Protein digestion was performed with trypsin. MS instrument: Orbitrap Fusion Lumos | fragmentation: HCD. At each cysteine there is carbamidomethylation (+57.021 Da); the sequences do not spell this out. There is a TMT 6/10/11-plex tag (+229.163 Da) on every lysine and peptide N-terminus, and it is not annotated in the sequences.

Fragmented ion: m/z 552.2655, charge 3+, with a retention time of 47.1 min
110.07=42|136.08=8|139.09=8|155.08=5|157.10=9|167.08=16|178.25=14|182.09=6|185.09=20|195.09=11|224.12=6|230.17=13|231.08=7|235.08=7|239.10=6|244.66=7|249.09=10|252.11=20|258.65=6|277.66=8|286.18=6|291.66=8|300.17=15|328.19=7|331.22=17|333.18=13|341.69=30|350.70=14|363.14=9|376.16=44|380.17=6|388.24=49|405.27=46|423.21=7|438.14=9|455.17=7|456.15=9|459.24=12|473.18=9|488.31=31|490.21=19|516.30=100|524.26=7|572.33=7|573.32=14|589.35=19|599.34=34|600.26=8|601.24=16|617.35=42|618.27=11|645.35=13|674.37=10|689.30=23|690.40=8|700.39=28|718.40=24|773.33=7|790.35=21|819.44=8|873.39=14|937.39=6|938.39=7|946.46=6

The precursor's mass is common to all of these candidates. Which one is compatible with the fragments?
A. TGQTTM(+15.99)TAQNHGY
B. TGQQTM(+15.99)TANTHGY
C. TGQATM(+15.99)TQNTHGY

A, namely TGQTTM(+15.99)TAQNHGY.

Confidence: very strong
Ion assignments:
110.07: H immonium
136.08: Y immonium
195.09: int HG
224.12: int NH-CO
230.17: cleaved tag
231.08: int TM(+15.99)-H2O
239.10: y2+
249.09: int TM(+15.99)
252.11: int NH
331.22: b1+
376.16: y3+
380.17: int QNH
388.24: b2+
473.18: y4-NH3+
488.31: a3+
490.21: y4+
516.30: b3+
589.35: a4+
599.34: b4-H2O+
601.24: y5-NH3+
617.35: b4+
618.27: y5+
689.30: y6+
690.40: a5+
700.39: b5-H2O+
718.40: b5+
773.33: y7-NH3+
790.35: y7+
873.39: y8-CH4SO+
937.39: y8+
938.39: y8+ M+1